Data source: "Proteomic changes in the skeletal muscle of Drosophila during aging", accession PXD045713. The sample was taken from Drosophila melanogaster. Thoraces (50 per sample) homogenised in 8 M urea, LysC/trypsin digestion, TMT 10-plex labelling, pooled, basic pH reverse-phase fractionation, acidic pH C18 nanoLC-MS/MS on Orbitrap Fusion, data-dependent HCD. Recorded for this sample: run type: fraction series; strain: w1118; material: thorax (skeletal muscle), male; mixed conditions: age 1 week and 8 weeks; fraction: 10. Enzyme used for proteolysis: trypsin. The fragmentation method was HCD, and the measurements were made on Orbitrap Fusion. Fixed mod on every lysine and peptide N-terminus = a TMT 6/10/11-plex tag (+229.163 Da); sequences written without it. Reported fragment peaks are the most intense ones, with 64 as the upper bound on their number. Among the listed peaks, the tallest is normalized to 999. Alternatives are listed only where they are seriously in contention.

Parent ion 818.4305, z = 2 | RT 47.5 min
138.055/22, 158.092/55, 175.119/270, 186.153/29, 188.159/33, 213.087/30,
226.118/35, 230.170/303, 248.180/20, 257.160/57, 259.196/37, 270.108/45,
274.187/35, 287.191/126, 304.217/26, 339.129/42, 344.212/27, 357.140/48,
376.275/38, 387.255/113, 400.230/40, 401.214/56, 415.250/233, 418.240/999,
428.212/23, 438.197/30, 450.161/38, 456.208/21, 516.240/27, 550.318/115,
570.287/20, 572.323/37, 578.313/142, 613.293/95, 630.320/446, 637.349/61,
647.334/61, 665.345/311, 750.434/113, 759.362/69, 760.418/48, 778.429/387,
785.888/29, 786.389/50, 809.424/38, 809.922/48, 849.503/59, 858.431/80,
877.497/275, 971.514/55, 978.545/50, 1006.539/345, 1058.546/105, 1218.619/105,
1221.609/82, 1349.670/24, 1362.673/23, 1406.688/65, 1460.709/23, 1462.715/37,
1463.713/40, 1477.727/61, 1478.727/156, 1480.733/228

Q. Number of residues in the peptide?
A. Its length is 13 residues.

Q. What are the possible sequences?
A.
- GQYSLVEPDGSVR (secure, 99%)

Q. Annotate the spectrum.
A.
ion	m/z
y1-NH3	158.09
y1	175.12
int(PD)	213.09
tag ion	230.17
y2-NH3	257.16
a1	259.20
int(PDG)	270.11
y2	274.19
b1	287.19
int(PDGS)	357.14
a2	387.26
y4-H2O	400.23
y4-NH3	401.21
b2	415.25
y4	418.24
int(PDGSV)	456.21
y5-NH3	516.24
a3	550.32
b3	578.31
y6-NH3	613.29
y6	630.32
a4	637.35
b4-H2O	647.33
b4	665.35
a5	750.43
y7	759.36
b5-H2O	760.42
b5	778.43
precursor-H2O++	809.42
precursor-NH3++	809.92
a6	849.50
y8	858.43
b6	877.50
y9	971.51
a7	978.55
b7	1006.54
y10	1058.55
b9	1218.62
y11	1221.61
y12	1349.67
b11	1362.67

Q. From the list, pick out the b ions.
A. b1, b2, b3, b4, b5, b6, b7, b9 and b11.

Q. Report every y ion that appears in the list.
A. y1, y2, y4, y6, y7, y8, y9, y10, y11 and y12.

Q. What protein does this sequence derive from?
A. GEO11286p1 (CG7072, Q5U126), residues 80 to 92.

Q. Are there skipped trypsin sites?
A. It has none.